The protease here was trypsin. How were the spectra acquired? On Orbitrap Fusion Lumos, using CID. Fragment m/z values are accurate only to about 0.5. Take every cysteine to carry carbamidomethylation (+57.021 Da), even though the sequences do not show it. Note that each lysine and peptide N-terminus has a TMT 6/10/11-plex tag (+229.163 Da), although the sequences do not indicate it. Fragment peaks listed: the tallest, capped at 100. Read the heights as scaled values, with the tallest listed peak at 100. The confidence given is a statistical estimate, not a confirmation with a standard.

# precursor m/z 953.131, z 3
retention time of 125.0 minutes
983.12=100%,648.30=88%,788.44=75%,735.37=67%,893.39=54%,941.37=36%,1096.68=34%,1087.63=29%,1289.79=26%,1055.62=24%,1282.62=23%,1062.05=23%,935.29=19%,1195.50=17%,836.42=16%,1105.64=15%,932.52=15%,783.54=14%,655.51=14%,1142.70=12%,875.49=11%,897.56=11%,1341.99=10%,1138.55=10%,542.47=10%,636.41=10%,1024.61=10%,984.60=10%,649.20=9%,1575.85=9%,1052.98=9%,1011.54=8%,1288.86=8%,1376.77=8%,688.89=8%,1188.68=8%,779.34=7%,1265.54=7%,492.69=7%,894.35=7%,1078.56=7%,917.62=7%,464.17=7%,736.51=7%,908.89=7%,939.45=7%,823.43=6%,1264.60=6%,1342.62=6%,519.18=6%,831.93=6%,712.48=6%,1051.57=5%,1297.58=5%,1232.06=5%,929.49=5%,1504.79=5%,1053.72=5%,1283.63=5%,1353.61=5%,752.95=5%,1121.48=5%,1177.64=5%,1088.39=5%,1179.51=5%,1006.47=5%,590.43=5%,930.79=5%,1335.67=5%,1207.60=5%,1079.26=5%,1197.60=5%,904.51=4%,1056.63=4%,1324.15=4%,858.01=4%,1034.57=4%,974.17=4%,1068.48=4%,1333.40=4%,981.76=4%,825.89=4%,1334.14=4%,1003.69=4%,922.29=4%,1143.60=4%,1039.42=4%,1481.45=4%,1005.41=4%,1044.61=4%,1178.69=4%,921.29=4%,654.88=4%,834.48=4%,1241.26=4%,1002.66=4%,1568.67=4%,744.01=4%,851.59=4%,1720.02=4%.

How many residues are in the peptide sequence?
It contains 28 residues.

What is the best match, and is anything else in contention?
AAGLLGANSASFSQASGNMGTSPSSMAR
Estimated confidence: very high
Lower-ranked matches: -

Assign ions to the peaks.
{"y4": 464.17, "b4": 542.47, "y6": 648.30, "y6 iso1": 649.20, "b5": 655.51, "b6": 712.48, "y7": 735.37, "y7 iso1": 736.51, "b14^2": 752.95, "b7": 783.54, "b15^2": 788.44, "b16^2": 831.93, "y8": 836.42, "y9-18": 875.49, "y9": 893.39, "y9 iso1": 894.35, "b8": 897.56, "b18^2": 917.62, "b19^2": 983.12, "b9": 984.60, "y10-18": 1006.47, "b20^2": 1011.54, "y10": 1024.61, "b21-18^2": 1052.98, "b10": 1055.62, "b10 iso1": 1056.63, "b21^2": 1062.05, "b22-18^2": 1096.68, "b22^2": 1105.64, "y11-17": 1121.48, "y11": 1138.55, "b11": 1142.70, "b11 iso1": 1143.60, "y12-18": 1177.64, "y12-18 iso1": 1178.69, "y12": 1195.50, "b24^2": 1197.60, "b25^2": 1241.26, "y13-18": 1264.60, "y13-17": 1265.54, "y13": 1282.62, "y13 iso1": 1283.63, "b12": 1289.79, "b27^2": 1341.99, "y14": 1353.61, "b13": 1376.77, "b14": 1504.79, "y16": 1568.67, "b15": 1575.85, "b17": 1720.02}